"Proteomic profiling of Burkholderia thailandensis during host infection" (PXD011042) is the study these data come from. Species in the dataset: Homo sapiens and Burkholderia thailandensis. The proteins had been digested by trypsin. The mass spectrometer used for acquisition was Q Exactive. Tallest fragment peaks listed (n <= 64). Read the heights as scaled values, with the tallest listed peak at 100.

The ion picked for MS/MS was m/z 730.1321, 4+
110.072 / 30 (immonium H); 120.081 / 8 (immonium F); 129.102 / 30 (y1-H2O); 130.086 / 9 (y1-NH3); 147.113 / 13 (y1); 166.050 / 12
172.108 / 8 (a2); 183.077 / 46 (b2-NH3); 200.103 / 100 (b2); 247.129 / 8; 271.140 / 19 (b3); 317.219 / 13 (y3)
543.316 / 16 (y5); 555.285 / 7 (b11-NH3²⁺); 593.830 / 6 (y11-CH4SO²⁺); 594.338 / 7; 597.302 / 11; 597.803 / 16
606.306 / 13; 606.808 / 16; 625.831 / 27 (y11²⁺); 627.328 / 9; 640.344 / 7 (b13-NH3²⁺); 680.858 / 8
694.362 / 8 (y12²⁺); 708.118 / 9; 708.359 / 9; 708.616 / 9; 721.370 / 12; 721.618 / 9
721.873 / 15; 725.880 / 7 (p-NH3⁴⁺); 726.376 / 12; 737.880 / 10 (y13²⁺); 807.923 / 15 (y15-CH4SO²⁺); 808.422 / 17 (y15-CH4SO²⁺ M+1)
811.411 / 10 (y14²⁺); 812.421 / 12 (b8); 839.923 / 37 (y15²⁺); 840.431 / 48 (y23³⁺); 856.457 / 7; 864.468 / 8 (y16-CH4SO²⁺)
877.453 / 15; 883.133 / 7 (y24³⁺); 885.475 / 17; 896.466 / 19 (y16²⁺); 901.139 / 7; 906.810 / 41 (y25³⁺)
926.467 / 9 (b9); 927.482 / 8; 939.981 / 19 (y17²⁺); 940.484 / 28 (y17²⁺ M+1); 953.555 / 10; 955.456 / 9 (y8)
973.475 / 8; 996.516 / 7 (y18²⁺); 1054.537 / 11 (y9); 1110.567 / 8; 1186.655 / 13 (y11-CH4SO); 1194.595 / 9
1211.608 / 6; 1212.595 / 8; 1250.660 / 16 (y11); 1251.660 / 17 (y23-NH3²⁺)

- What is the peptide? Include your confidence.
  AQAQGDKLNLSLGFSHPVVHQM[+15.9949]PEGIK
Certainty: almost certain, 99%